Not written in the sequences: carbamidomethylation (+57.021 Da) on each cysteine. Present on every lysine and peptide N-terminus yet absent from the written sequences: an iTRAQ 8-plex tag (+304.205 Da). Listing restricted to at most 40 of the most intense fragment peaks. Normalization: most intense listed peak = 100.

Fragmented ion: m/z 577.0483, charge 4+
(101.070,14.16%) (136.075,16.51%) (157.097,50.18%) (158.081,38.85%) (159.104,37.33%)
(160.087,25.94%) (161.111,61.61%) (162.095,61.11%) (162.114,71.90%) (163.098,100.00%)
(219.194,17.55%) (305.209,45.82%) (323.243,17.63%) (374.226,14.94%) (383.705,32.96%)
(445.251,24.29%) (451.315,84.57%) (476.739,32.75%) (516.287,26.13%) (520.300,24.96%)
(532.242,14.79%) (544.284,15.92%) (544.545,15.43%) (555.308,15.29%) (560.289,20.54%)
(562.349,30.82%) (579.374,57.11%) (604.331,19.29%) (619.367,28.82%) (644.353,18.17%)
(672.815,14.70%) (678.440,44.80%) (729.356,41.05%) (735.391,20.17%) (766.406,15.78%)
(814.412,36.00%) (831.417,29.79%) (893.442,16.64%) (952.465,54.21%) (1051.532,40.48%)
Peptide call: SQGTGILDRNDAEQAQAAR
Probability correct: 90%
Mass error: -3.6 ppm; Explained intensity: 23%; Backbone bonds with an ion: 8 of 18; Species: Phaeodactylum tricornutum
Labelled peaks: immonium Q (101.070), intact tag (305.209), y4 (445.251), y5 (516.287), b2 (520.300), y6 (644.353), y12 2+ (672.815), y13 2+ (729.356), b5 (735.391), y15 2+ (814.412), b13 2+ (831.417), y17 2+ (893.442)

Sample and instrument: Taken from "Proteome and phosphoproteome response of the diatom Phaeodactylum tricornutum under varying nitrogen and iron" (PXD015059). Organism: Phaeodactylum tricornutum. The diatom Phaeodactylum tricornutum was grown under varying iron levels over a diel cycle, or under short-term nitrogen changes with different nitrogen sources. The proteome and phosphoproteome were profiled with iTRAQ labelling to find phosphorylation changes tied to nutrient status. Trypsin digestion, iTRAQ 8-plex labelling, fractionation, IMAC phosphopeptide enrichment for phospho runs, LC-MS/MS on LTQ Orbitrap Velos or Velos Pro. Recorded for this sample: material: cells. The protein sample was treated with trypsin for digestion. The mass spectrometer used for acquisition was LTQ Orbitrap Velos.